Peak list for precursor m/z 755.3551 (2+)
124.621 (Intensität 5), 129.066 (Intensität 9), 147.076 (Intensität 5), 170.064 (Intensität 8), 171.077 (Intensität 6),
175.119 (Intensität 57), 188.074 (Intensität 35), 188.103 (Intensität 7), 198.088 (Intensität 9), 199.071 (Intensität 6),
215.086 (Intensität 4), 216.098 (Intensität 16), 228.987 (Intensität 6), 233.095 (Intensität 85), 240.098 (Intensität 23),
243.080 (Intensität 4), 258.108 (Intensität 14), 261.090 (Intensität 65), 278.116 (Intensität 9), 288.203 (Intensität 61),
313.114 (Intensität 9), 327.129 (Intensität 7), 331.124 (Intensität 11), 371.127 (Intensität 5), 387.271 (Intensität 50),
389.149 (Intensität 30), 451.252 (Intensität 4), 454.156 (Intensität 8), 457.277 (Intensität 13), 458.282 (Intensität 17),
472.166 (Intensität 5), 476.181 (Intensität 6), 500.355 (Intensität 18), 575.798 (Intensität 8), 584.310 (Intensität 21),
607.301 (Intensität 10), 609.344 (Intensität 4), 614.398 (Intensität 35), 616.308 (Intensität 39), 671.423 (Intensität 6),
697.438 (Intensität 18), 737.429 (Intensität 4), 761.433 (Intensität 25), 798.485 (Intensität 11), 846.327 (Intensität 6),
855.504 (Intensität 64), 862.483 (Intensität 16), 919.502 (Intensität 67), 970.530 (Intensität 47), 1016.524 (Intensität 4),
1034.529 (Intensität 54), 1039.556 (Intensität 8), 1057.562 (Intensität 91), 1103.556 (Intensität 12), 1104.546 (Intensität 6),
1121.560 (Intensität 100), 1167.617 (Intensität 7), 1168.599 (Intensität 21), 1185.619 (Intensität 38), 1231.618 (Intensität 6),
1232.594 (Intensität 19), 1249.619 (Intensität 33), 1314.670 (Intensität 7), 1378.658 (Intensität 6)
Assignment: MEQSDGTM[Oxidation]NLVLR (prob. 0.99)
Calculated monoisotopic mass: 1508.6963 Da; Mass error: -0.4 ppm; Backbone bonds with an ion: 12 of 12; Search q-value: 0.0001
Interpreted peaks: 175.119 [y1] | 188.103 [internal QS-CO] | 198.088 [internal QS-H2O] | 216.098 [internal QS] | 233.095 [a2] | 240.098 [internal EQ-H2O] | 243.080 [b2-H2O] | 258.108 [internal EQ] | 261.090 [b2] | 288.203 [y2] | 313.114 [internal QSD-H2O] | 331.124 [internal QSD] | 387.271 [y3] | 389.149 [b3] | 451.252 [y8-H2O 2+] | 476.181 [b4] | 500.355 [y4] | 614.398 [y5] | 616.308 [y11-H2O 2+] | 697.438 [y6-CH4SO] | 761.433 [y6] | 798.485 [y7-CH4SO] | 855.504 [y8-CH4SO] | 862.483 [y7] | 919.502 [y8] | 970.530 [y9-CH4SO] | 1016.524 [y9-H2O] | 1034.529 [y9] | 1057.562 [y10-CH4SO] | 1103.556 [y10-H2O] | 1121.560 [y10] | 1185.619 [y11-CH4SO] | 1231.618 [y11-H2O] | 1232.594 [y11-NH3] | 1249.619 [y11] | 1314.670 [y12-CH4SO] | 1378.658 [y12]

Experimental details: Experimental condition: organism: Metallosphaera javensis; material: whole cells; treatment: none (host monoculture). Proteolysis: trypsin. The mass spectrometer used was Orbitrap Exploris 480, with HCD as the fragmentation method.